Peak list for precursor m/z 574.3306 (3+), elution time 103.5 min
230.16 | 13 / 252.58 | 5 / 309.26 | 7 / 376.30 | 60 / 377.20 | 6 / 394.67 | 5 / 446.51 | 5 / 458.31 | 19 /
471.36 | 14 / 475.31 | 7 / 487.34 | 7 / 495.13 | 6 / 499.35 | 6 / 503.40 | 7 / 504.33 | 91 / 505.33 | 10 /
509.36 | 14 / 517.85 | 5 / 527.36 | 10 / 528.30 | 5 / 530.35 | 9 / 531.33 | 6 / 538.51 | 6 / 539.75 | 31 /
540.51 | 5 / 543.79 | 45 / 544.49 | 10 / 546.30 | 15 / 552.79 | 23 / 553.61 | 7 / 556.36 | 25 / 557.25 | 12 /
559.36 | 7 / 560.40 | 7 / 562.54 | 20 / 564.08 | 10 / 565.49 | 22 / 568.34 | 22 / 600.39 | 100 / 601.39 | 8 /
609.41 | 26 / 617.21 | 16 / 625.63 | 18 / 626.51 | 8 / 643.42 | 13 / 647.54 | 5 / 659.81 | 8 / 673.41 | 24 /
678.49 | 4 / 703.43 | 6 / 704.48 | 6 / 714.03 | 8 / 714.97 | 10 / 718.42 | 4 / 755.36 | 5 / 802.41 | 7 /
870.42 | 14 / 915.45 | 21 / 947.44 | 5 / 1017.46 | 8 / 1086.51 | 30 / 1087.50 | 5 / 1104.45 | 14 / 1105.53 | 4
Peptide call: (+229.16)-IAC(+125.05)LDFSLQK(+229.16)
Confidence: 0.99
Could also be: none
PTMs: a TMT 6/10/11-plex tag on the N-terminus, N-ethylmaleimide on C3 and a TMT 6/10/11-plex tag on K10 | Chemical formula: C73[13C]8H131N15[15N]2O21S | Matched intensity: 56% | Bonds covered: 6 of 9 | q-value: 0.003 | Protein: T-complex protein 1 subunit alpha (Tcp1, P11983) | Taxon: Mus musculus | Order not fixed by the main ion series: I1-L4
Peaks accounted for: y1 = 376.30; y2 = 504.33; y3 = 617.21; y3^2 = 309.26; y4 = 704.48; b4 = 755.36; b5 = 870.42; b6 = 1017.46; b6^2 = 509.36; b7 = 1104.45; b7^2 = 552.79; b8^2 = 609.41; b9^2 = 673.41; y2-NH3 = 487.34; b7-H2O = 1086.51; b7-H2O^2 = 543.79; b8-H2O^2 or y3-NH3 = 600.39; parent-H2O^3 = 568.34; y1 M+1 = 377.20; y2 M+1 = 505.33; b7-H2O M+1 = 1087.50; b7 M+1 = 1105.53

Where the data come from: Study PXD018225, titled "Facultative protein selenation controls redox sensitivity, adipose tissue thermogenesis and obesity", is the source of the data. Origin (species): Mus musculus. For digestion, trypsin was used. Acquisition details: instrument LTQ Orbitrap Velos, fragmentation CID. MS2 resolution: low (0.5 m/z tolerance).